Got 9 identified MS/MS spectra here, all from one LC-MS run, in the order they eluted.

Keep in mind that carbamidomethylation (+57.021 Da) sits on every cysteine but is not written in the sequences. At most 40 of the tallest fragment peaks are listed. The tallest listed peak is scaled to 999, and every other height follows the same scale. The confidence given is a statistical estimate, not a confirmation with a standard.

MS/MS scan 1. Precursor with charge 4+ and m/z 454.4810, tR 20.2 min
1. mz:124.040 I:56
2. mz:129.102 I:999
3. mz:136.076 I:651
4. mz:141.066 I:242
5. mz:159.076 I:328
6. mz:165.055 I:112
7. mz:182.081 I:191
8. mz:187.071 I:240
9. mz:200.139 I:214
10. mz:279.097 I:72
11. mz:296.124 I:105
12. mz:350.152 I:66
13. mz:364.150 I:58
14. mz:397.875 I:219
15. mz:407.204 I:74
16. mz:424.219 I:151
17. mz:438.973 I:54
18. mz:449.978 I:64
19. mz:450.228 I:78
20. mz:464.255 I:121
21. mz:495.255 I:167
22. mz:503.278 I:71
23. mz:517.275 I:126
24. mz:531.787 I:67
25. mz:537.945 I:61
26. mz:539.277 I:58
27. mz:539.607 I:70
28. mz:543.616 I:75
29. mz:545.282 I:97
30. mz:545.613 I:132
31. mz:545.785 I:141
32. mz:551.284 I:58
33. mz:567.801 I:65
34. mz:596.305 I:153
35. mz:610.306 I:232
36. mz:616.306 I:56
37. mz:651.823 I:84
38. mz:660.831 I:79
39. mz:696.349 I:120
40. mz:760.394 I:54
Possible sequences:
* GEAKKAARDYETAKNY (confidence 99%)
Peak annotations: immonium Y 136.076 | a2 159.076 | b2 187.071 | b11(2+) 610.306 | AK internal 200.139 | y1 182.081 | y4 495.255 | y5 596.305 | y3 424.219 | b10(2+) 545.785 | b15(3+)+i 545.613 | b9(2+) 464.255 | b13(2+) 696.349 | y2 296.124 | b15(3+) 545.282 | b12-H2O(2+) 651.823 | b12(2+) 660.831 | precursor-NH3(4+) 450.228 | y14(3+) 543.616 | b11(3+) 407.204 | y2-NH3 279.097 | precursor-H2O(4+) 449.978 | b14(2+) 760.394

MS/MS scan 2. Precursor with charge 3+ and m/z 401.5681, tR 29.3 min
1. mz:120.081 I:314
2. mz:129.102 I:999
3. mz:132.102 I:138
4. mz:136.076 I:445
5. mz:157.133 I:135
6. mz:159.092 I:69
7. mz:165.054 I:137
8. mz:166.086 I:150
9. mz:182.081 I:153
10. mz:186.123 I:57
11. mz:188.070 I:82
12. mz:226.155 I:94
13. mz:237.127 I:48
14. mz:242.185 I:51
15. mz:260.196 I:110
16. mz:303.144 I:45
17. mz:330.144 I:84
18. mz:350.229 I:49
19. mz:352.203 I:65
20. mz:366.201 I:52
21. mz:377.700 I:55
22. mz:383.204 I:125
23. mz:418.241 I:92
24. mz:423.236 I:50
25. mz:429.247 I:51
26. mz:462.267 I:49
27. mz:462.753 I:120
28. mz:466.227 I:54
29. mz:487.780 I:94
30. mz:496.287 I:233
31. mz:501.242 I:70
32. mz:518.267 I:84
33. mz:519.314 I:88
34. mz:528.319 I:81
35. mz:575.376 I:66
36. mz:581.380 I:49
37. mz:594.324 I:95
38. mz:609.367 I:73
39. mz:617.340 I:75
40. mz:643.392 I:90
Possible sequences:
* RPELIKDGKF (confidence 99%)
Peak annotations: immonium F 120.081 | b4 496.287 | y1 166.086 | b3 383.204 | y5 594.324 | b7-NH3(2+) 418.241 | b9(2+) 519.314 | b5 609.367 | y4 466.227 | KDGK internal 429.247 | a5 581.380

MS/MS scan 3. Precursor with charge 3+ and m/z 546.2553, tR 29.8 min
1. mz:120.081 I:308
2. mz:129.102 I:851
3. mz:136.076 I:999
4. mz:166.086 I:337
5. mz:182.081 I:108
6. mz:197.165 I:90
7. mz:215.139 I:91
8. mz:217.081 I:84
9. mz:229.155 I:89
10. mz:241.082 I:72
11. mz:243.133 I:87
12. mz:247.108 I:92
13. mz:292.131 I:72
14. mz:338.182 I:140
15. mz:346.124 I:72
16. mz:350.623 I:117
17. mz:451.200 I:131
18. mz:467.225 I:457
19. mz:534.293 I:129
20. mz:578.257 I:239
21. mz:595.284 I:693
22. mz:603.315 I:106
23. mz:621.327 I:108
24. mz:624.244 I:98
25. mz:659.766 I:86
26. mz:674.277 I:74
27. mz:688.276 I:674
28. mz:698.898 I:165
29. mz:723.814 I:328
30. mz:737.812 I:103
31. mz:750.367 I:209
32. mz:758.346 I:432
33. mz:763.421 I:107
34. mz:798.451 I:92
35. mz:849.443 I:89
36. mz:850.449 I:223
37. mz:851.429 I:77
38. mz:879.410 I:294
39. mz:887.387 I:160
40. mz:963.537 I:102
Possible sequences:
* KYLESEEYQERY (confidence 99%)
Peak annotations: immonium Y 136.076 | y4 595.284 | y3 467.225 | y5 758.346 | b7 879.410 | y4-NH3 578.257 | b6 750.367 | y6 887.387 | y2 338.182 | b4 534.293 | y1 182.081 | b5 621.327 | b5-H2O 603.315 | LE-CO internal 215.139 | LE internal 243.133 | ES internal 217.081 | ESE internal 346.124 | YQ internal 292.131

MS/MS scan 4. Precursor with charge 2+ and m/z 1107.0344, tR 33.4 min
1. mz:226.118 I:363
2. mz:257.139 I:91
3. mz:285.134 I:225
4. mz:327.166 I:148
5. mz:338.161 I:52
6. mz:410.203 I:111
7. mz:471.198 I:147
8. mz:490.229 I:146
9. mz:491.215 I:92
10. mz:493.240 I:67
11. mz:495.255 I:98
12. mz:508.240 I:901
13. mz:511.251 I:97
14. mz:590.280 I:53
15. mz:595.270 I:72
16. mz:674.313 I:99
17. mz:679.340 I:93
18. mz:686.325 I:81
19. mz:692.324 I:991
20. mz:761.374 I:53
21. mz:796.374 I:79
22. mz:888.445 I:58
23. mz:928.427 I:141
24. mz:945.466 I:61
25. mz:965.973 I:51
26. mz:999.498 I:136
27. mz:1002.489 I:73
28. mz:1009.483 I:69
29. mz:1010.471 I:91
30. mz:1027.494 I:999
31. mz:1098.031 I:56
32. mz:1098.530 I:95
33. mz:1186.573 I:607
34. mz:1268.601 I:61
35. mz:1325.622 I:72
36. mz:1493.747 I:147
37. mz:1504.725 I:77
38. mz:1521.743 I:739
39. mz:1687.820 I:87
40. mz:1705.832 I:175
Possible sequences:
* HFADSKQNVPSGGPVPSPQTY (confidence 99%)
Peak annotations: b9 1027.494 | y6 692.324 | y4 508.240 | b15 1521.743 | y12 1186.573 | PQ internal 226.118 | b2 285.134 | b17 1705.832 | PQT internal 327.166 | b4 471.198 | a15 1493.747 | y4-H2O 490.229 | b8 928.427 | a9 999.498 | PSPQ internal 410.203 | y6-H2O 674.313 | PSGGPV internal 495.255 | PSPQT internal 511.251 | precursor-NH3(2+) 1098.530 | y4-NH3 491.215 | b9-NH3 1010.471 | a2 257.139 | b17-H2O 1687.820 | b6 686.325 | b7-H2O 796.374 | b15-NH3 1504.725 | y10 1002.489 | y5 595.270 | b13 1325.622 | b9-H2O 1009.483 | b12 1268.601 | y9 945.466 | y8 888.445 | precursor-H2O(2+) 1098.031 | b15(2+) 761.374 | b3-H2O 338.161 | b19(2+) 965.973

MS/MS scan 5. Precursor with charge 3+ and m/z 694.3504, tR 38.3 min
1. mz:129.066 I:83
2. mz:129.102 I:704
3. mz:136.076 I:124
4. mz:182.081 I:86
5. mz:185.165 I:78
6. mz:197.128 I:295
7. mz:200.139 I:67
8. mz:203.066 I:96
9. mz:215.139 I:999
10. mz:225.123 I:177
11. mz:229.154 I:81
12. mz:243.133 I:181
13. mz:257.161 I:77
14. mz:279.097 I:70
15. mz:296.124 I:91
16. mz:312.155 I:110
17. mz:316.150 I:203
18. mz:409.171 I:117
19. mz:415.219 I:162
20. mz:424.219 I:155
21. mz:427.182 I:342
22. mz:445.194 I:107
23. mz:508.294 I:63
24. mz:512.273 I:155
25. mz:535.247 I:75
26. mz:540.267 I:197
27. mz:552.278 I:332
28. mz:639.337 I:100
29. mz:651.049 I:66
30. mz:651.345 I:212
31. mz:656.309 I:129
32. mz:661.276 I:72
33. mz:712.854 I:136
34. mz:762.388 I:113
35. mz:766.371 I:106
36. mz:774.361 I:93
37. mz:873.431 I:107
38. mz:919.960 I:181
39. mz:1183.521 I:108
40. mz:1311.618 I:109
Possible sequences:
* EISDIVIKDSNTDVGAKNY (confidence 99%)
Peak annotations: a2 215.139 | b4-H2O 427.182 | y5 552.278 | y6 651.345 | ISD internal 316.150 | b5-H2O 540.267 | b2 243.133 | y17(2+) 919.960 | b2-H2O 225.123 | SDIV internal 415.219 | y3 424.219 | y13(2+) 712.854 | y12(2+) 656.309 | immonium Y 136.076 | y14(2+) 762.388 | b3-H2O 312.155 | y12 1311.618 | y11 1183.521 | b4 445.194 | y7 766.371 | b6-H2O 639.337 | SD internal 203.066 | y2 296.124 | y1 182.081 | GA internal 129.066 | GAK internal 257.161 | y5-NH3 535.247 | y2-NH3 279.097 | AK internal 200.139

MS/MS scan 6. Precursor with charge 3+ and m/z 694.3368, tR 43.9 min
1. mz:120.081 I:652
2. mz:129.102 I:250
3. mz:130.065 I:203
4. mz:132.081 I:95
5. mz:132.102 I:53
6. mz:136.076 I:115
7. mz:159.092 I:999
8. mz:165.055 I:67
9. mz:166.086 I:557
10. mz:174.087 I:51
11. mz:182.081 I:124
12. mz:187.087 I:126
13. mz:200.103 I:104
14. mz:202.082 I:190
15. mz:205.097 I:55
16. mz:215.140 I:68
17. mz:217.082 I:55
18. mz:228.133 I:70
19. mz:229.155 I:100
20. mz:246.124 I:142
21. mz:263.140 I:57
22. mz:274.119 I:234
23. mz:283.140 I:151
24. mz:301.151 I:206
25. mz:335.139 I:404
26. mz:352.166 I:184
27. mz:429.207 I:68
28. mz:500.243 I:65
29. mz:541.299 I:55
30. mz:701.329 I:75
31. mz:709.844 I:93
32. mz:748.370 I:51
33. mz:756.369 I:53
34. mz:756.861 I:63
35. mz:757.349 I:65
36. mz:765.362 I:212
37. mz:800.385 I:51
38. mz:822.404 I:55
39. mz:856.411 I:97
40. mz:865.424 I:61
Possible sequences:
* NSVQAKNDKESEAQISWF (confidence 90%)
Peak annotations: immonium W 159.092 | immonium F 120.081 | y1 166.086 | SW internal 274.119 | b14(2+) 765.362 | b3 301.151 | b2 202.082 | y2 352.166 | b3-H2O 283.140 | SW-CO internal 246.124 | QA internal 200.103 | b16-H2O(2+) 856.411 | b13(2+) 701.329 | VQ internal 228.133 | b4 429.207 | b5 500.243 | b16(2+) 865.424 | ES internal 217.082 | a2 174.087

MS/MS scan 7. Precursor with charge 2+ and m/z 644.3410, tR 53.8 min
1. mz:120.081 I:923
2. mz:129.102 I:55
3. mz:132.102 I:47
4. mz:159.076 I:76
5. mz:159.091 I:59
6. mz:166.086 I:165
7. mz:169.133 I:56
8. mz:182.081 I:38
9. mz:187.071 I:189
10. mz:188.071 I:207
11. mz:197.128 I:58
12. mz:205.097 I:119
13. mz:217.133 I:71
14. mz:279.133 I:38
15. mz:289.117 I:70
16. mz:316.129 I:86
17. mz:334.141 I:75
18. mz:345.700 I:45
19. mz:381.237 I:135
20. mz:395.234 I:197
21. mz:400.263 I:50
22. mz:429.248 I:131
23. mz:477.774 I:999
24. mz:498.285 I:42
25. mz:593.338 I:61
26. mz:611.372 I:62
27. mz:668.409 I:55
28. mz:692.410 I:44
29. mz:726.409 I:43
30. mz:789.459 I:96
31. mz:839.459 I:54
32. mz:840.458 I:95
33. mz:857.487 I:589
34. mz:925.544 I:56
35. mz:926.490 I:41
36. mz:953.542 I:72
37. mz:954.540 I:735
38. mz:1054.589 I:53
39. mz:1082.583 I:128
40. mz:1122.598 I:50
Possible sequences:
* DAFPPLREPVF (confidence 99%)
Peak annotations: y8(2+) 477.774 | immonium F 120.081 | y8 954.540 | y7 857.487 | b2 187.071 | y1 166.086 | y7(2+) 429.248 | y7-NH3 840.458 | b3-H2O 316.129 | a2 159.076 | b3 334.141 | PPLRE internal 593.338 | PV internal 197.128 | PV-CO internal 169.133 | b10 1122.598 | PLREPV internal 692.410

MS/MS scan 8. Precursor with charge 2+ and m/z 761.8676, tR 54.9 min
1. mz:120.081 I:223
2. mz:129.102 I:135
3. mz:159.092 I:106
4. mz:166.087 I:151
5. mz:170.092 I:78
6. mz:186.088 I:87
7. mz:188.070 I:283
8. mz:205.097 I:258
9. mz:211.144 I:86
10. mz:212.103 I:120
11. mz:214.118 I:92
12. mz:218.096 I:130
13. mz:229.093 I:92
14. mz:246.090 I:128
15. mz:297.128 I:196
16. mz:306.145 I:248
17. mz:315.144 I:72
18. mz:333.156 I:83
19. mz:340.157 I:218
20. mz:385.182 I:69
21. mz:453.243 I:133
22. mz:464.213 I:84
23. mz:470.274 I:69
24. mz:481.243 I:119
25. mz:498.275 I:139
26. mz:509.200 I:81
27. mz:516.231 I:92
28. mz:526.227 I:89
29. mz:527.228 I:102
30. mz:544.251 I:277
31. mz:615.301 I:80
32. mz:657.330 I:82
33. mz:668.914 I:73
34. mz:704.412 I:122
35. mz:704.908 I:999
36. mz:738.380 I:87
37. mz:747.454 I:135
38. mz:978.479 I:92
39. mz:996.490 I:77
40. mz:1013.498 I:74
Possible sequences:
* GVNNISGIEEVNMF (confidence 90%)
Peak annotations: immonium F 120.081 | y2 297.128 | y1 166.087 | b5 498.275 | a2 129.102 | b5-NH3 481.243 | b8-NH3 738.380 | b10 1013.498 | a5 470.274 | b4 385.182

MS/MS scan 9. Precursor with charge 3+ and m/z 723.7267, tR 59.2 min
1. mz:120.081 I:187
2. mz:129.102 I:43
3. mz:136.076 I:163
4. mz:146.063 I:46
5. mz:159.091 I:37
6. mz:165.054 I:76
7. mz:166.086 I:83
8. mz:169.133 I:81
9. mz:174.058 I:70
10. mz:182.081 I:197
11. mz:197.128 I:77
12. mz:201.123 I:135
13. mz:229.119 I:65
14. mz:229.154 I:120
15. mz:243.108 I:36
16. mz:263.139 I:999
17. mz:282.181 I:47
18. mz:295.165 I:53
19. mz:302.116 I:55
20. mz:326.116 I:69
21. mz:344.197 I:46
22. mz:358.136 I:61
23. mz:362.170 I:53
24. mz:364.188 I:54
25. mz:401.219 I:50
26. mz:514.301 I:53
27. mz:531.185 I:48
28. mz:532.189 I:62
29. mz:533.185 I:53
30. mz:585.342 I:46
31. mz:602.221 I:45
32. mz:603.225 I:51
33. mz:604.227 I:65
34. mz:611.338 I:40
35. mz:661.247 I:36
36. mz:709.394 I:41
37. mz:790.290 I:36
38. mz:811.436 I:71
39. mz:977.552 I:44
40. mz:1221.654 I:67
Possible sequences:
* IDKKYETVIMPVFGIATPF (confidence 90%)
Peak annotations: y2 263.139 | immonium F 120.081 | immonium Y 136.076 | a2 201.123 | y1 166.086 | PV-CO internal 169.133 | PV internal 197.128 | b14(2+) 811.436 | b10 1221.654 | b2 229.119 | y3 364.188 | PVFGI internal 514.301 | PVFG internal 401.219 | PVFGIA internal 585.342 | PVF internal 344.197 | b12(2+) 709.394 | b10(2+) 611.338

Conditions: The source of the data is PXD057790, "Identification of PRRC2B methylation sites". The sample was sourced from Homo sapiens. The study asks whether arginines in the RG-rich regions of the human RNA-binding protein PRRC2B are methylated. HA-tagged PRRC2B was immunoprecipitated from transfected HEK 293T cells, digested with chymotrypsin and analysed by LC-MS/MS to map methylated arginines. Experimental condition: strain: HEK 293T; extract: chymotrypsin digest. Cleavage enzyme: chymotrypsin. The mass spectrometer used was Q Exactive, with HCD as the fragmentation method.